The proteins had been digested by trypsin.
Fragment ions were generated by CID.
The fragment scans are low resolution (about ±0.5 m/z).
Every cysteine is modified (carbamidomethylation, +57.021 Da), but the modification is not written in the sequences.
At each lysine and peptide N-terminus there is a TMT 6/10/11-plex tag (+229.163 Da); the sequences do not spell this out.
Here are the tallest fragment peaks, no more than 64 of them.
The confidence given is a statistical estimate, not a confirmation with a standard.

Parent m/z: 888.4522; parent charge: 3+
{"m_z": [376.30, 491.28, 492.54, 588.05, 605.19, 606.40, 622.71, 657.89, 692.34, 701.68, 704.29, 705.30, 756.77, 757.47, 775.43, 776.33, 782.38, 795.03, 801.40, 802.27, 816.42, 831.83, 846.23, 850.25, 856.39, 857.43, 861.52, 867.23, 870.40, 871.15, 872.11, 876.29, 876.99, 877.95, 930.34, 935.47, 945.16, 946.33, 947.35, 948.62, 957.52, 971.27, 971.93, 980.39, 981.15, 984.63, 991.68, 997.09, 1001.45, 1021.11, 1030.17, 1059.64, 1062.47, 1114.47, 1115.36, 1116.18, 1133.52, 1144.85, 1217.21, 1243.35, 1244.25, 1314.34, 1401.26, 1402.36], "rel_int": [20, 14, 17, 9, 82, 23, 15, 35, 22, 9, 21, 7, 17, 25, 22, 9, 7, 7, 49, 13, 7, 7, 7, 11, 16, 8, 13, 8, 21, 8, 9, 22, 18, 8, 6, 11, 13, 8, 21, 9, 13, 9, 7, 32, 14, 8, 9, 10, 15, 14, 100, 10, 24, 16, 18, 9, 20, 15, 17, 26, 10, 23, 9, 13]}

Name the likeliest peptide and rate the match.
- EQNSLSLLEASEADGDAVNDK (99%)

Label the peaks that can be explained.
376.30 [y1], 491.28 [y2], 605.19 [y3], 704.29 [y4], 947.35 [y7], 1062.47 [y8], 1133.52 [y9], 831.83 [y14^2], 1001.45 [b7], 1114.47 [b8], 657.89 [b10^2], 945.16 [b16^2], 980.39 [b17^2], 1030.17 [b18^2], 930.34 [y7-NH3], 1115.36 [y9-H2O], 870.40 [b6-H2O], 692.34 [b11-H2O^2], 756.77 [b12-H2O^2], 1021.11 [b18-H2O^2], 701.68 [b11^2 or y12-H2O^2], 775.43 [y5 or y13^2], 801.40 [b5 or b13^2], 705.30 [y4+i], 1116.18 [y9-H2O+i]

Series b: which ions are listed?
b7, b8, b10, b16, b17 and b18.

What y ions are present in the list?
y1, y2, y3, y4, y7, y8, y9 and y14.

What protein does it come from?
Splicing factor, arginine/serine-rich 18 (Pnisr, B2RUA1, Mus musculus), residues 462 to 482.

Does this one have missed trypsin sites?
There are none.